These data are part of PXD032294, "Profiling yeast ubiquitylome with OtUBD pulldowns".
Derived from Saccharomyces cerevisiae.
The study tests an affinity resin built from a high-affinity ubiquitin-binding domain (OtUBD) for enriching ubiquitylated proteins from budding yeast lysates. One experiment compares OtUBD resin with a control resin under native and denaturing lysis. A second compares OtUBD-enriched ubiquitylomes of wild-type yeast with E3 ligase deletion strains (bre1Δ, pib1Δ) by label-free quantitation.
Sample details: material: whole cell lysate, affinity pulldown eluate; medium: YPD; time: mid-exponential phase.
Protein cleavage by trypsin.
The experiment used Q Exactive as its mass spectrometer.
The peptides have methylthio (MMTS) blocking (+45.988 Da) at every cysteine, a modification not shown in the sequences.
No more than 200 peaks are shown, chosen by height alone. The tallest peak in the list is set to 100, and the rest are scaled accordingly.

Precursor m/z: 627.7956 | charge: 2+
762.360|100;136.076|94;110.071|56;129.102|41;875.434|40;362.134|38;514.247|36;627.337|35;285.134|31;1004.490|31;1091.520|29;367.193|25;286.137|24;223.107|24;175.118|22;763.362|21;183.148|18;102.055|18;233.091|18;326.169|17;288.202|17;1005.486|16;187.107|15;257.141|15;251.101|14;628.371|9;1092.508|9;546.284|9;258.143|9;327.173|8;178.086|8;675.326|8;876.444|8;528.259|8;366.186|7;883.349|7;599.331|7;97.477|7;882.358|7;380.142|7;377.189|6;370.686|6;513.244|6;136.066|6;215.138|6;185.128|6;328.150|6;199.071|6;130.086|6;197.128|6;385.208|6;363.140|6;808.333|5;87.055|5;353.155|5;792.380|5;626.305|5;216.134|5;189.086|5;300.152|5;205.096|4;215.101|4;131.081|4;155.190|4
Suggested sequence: YSEISEEEIR - 99%
Modifications: none
Elemental formula: C53H83N13O22
Monoisotopic mass: 1253.5776 Da
Precursor error: -0.7 ppm
Order not shown by the fragments: none
Fragment ions:
m/z 102.055: imm E
m/z 136.076: imm Y
m/z 175.118: y1
m/z 223.107: a2
m/z 233.091: b2-H2O
m/z 251.101: b2
m/z 288.202: y2
m/z 362.134: b3-H2O
m/z 363.140: b3-H2O isotope
m/z 380.142: b3
m/z 546.284: y4
m/z 675.326: y5
m/z 762.360: y6
m/z 763.362: y6 isotope
m/z 875.434: y7
m/z 876.444: y7 isotope
m/z 1004.490: y8
m/z 1005.486: y8 isotope
m/z 1091.520: y9